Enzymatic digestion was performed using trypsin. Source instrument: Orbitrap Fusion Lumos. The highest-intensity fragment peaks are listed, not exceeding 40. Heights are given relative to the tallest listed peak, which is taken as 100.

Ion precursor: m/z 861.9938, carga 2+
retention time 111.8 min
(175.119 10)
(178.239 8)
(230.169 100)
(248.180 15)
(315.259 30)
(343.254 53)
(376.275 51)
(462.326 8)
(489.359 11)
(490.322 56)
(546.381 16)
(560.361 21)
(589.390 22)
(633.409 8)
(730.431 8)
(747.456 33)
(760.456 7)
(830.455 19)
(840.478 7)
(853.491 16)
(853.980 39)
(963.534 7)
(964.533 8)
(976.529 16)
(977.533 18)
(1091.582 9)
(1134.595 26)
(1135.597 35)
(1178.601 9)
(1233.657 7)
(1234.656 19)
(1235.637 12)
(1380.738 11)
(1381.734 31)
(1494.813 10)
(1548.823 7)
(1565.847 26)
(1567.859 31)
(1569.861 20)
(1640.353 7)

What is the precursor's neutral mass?
1721.973 Da. Working: subtract the proton mass 1.00728 from the m/z, then multiply by 2.

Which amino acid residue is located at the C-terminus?
Residue: lysine (K).

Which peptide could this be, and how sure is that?
[+229.1629]-LFVGNTDNSGLK[+229.1629]
Probability correct: 99%

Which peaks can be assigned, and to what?
cleaved tag (230.17); a1 (315.26); b1 (343.25); y1 (376.28); a2 (462.33); y2 (489.36); b2 (490.32); y3 (546.38); b3 (589.39); y4 (633.41); y5-NH3 (730.43); y5 (747.46); b5 (760.46); y7 (963.53); y7 iso1 (964.53); b7 (976.53); b7 iso1 (977.53); y9 (1134.60); y9 iso1 (1135.60); y10 (1233.66); y11 (1380.74)

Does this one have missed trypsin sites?
Zero missed sites.

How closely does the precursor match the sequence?
We calculate m/z 861.9932, so the error is +0.7 ppm.

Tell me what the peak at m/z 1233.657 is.
m/z 1233.657 is labelled y10, which refers to the last 10 residues (VGNTDNSGLK), charge 1+.